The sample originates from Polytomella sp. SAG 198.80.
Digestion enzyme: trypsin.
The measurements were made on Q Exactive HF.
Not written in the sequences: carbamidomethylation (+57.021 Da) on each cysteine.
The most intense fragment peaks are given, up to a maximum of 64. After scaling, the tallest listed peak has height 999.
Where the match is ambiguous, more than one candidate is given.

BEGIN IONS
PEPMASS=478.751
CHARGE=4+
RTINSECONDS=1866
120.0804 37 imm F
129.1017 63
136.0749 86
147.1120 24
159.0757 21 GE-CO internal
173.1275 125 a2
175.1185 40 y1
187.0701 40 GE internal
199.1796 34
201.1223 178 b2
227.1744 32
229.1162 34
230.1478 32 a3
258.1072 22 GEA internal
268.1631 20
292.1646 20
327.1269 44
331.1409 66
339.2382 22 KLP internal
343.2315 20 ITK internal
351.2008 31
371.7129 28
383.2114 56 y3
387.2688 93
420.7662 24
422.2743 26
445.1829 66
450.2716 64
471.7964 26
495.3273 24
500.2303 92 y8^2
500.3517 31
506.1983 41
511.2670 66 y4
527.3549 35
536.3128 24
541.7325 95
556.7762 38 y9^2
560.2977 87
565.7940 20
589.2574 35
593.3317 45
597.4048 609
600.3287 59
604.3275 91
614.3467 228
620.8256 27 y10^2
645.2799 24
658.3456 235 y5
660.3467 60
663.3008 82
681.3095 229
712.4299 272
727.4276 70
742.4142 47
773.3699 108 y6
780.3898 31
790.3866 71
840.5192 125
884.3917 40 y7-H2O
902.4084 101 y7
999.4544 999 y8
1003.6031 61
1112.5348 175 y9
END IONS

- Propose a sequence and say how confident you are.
  SIGEAITKLPEDFQAHR (very strong)

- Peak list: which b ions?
  b2.

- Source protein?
  2-oxoglutarate dehydrogenase, mitochondrial (PPAR00522_LOCUS21743, A0A7S0YTI5, Polytomella parva), residues 598 to 614.

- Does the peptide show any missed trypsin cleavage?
  1, C-terminal to K8.

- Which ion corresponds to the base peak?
  What appears at m/z 999.4544 is y8, namely the last 8 residues (PEDFQAHR), charge 1+.